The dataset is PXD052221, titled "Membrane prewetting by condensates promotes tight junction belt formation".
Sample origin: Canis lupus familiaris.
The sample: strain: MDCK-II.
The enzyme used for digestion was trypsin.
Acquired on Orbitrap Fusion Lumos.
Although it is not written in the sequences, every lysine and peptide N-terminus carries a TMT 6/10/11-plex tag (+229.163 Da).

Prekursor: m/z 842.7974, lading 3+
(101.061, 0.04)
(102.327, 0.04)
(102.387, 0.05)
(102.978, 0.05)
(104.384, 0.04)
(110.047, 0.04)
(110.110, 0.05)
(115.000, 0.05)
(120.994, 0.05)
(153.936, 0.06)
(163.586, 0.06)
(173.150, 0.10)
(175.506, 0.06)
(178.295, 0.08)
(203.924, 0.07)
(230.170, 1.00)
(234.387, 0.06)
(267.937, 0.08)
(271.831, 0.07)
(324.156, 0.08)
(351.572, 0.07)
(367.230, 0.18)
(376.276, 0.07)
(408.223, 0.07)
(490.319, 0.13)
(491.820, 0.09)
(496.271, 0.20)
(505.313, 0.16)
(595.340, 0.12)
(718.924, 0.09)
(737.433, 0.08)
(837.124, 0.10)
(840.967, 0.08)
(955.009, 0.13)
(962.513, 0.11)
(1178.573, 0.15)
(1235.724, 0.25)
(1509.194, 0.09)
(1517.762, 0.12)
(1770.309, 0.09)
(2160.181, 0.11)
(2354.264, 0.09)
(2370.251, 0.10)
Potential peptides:
  HEVGKPEISENTEGANK: 0.99
PTMs: only the fixed ones; Measured neutral mass: 2525.370 Da
Identified fragments: 230.170 cleaved tag, 1235.724 b7, 496.271 b2, 367.230 b1, 505.313 b5++, 1178.573 y9, 490.319 y2, 955.009 b13++, 1517.762 y12, 595.340 b3, 2160.181 y16, 962.513 y7, 837.124 prec-NH3+++, 376.276 y1